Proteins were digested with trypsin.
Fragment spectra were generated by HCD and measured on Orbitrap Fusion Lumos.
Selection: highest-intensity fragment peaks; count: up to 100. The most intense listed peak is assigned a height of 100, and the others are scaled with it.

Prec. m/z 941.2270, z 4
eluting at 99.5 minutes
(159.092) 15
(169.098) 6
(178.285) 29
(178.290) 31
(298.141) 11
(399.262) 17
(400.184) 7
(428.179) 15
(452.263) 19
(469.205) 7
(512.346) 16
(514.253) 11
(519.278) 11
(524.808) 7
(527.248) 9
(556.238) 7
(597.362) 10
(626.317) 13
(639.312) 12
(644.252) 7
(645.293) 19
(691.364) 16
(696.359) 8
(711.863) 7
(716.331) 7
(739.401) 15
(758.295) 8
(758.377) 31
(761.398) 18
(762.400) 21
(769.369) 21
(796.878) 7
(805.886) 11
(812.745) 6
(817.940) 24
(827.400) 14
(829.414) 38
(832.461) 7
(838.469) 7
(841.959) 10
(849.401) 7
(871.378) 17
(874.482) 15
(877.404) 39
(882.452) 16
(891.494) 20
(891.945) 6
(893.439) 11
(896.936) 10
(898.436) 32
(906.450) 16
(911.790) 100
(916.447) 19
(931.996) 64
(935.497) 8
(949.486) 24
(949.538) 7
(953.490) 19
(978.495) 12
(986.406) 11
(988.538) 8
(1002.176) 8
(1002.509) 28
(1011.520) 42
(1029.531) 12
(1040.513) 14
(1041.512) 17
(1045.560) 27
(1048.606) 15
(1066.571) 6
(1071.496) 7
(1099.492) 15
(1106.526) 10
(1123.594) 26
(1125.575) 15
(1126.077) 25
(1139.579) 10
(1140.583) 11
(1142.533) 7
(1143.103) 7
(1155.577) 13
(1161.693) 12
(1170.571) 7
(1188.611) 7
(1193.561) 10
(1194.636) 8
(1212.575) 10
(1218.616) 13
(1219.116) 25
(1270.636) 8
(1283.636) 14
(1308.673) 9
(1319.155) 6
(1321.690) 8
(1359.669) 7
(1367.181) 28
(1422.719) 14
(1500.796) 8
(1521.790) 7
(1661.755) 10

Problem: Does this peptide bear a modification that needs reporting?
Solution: Yes, this peptide carries carbamidomethylation on C15.

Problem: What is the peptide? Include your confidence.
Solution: AAIEEMLASLPAEWC[Carbamidomethyl]NIDILVNNAGLALGMEPAHK 99%

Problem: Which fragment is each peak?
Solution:
mz,ion
911.790,y25+++
931.996,y18++
1011.520,b10-H2O
829.414,b8
898.436,b9-H2O
758.377,b7
1367.181,y25++
1045.560,y20++
1123.594,y11
1126.077,y21++ isotope
1219.116,y22++ isotope
817.940,y16++
949.486,y26+++
769.369,y7
953.490,y9
452.263,y4
645.293,b6
916.447,b9
761.398,y15++
882.452,y8
159.092,immonium W
874.482,y17++
1125.575,y21++
1422.719,y14
1218.616,y22++
1029.531,b10
978.495,y27+++
298.141,PAE internal
514.253,b5
1308.673,y13
758.295,PAEWC[Carbamidomethyl]N internal
1194.636,y12
1002.176,y28+++
988.538,y19++
644.252,PAEWC[Carbamidomethyl] internal
1521.790,y15
711.863,y14++
812.745,y22+++
1066.571,y10
169.098,PA internal

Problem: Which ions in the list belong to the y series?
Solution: y4, y7, y8, y9, y10, y11, y12, y13, y14, y15, y16, y17, y18, y19, y20, y21, y22, y25, y26, y27 and y28.

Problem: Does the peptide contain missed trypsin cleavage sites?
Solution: None.